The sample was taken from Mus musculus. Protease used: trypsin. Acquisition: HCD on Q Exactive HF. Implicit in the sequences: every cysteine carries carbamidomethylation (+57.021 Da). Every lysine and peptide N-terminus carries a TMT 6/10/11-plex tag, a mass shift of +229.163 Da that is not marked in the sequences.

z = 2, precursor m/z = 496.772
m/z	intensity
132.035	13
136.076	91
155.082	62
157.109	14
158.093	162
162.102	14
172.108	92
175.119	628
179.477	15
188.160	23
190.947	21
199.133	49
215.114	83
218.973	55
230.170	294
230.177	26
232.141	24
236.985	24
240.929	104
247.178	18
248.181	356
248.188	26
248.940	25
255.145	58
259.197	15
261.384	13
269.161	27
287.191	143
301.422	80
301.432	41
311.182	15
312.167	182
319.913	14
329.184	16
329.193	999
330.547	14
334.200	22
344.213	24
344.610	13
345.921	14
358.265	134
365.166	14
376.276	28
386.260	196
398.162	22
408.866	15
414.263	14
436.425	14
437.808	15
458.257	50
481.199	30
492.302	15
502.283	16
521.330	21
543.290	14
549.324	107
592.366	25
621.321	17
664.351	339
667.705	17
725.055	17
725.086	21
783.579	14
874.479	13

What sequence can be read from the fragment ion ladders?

The precursor is at m/z 496.772, its charge is 2+, and its neutral mass is 991.529 Da.

The y ladder begins at 19.018 (water plus a proton) and is read from the C-terminus:
y1 175.119: +156.101 = R
y2 232.141: +57.022 = G
y3 329.193: +97.052 = P
Taking the last y ion from MH+ leaves 663.34 = a gap, not read here

Reading from the N-terminal end, the b series starts at a proton (1.007):
b1 287.191: +286.184 = G with the terminal +229.16
b2 386.260: +99.069 = V
b3 549.324: +163.064 = Y
b4 664.351: +115.027 = D
(MH+ - H2O) less the final b ion: 310.18 = a gap, not read here

The peptide comes out as GVYDPGR, calculated mass 991.529 Da.

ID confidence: 95%
Peaks accounted for: 136.076 immonium Y | 155.082 internal PG | 157.109 y1-H2O+ | 158.093 y1-NH3+ | 175.119 y1+ | 215.114 y2-NH3+ | 230.170 intact tag | 232.141 y2+ | 259.197 a1+ | 287.191 b1+ | 311.182 y3-H2O+ | 312.167 y3-NH3+ | 329.193 y3+ | 358.265 a2+ | 386.260 b2+ | 521.330 a3+ | 549.324 b3+ | 664.351 b4+